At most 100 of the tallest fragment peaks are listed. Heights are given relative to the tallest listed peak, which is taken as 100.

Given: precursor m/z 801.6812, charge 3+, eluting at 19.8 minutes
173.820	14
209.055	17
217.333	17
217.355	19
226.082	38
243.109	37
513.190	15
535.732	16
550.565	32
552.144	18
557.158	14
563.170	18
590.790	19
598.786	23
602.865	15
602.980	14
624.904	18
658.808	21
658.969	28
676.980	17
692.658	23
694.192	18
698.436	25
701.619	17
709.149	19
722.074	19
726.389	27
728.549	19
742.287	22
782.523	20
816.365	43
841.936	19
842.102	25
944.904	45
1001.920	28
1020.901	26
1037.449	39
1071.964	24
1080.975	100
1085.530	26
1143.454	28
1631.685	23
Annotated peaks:
226.082	b2-NH3
243.109	b2
598.786	y10-NH3(2+)
726.389	y6
816.365	y14(2+)
944.904	y16(2+)
1001.920	y17(2+)
1037.449	y18(2+)
1071.964	y19-H2O(2+)
1080.975	y19(2+)
1085.530	y9
1631.685	y14
Ranked matches:
1. NQSANEQSSEDQTEEHKANKE	0.90
Modified residues: none | Formula: C93H147N31O44 | Calculated mass: 2402.0218 Da | Error: -0.0 ppm | From protein: ATP-dependent zinc metalloprotease FtsH (ftsH, D8DT63) | Location: 675-695 | Species: Segatella baroniae | Order not shown by the fragments: N1-Q2, E6-Q7, S8-Q12, T13-E15, H16-E21

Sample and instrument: This one is from Segatella baroniae B14. The digesting enzyme was trypsin. Instrument: Q Exactive HF (fragmentation by HCD).